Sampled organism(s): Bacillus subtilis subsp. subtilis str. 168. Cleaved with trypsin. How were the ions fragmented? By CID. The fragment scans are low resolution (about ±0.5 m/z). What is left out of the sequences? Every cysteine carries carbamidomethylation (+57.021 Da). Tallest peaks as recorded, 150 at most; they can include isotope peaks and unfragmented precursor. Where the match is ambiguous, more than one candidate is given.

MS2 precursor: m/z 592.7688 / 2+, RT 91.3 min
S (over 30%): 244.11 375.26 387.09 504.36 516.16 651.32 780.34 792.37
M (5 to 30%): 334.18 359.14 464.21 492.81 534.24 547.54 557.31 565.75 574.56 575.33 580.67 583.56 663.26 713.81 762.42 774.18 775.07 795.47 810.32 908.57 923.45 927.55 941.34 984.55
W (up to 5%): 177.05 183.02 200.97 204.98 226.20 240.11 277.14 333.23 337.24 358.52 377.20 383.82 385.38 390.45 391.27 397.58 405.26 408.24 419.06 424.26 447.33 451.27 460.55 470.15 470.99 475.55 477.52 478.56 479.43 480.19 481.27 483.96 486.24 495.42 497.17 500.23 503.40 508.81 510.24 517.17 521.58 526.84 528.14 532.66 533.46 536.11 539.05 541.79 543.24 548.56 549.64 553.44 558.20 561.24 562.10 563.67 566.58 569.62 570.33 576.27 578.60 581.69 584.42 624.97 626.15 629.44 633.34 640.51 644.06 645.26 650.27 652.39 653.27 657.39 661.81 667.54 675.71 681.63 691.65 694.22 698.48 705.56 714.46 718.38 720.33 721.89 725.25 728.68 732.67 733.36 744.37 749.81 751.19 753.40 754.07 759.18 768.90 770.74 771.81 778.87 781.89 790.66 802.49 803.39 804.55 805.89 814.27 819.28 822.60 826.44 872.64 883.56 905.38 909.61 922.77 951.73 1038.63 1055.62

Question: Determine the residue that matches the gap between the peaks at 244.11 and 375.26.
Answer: The spacing comes out at 131.15. That corresponds to methionine (M), residue mass 131.04.

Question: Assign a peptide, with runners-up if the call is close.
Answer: EAGFEFEMPK
Certainty: 99%

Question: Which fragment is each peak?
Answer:
244.11,y2
375.26,y3
377.20,a4
387.09,b4-H2O
405.26,b4
492.81,y8^2
504.36,y4
516.16,b5-H2O
517.17,b5-H2O isotope
534.24,b5
583.56,p-H2O^2
633.34,y5-H2O
651.32,y5
652.39,y5 isotope
663.26,b6-H2O
780.34,y6
792.37,b7-H2O
810.32,b7
923.45,b8-H2O
941.34,b8
984.55,y8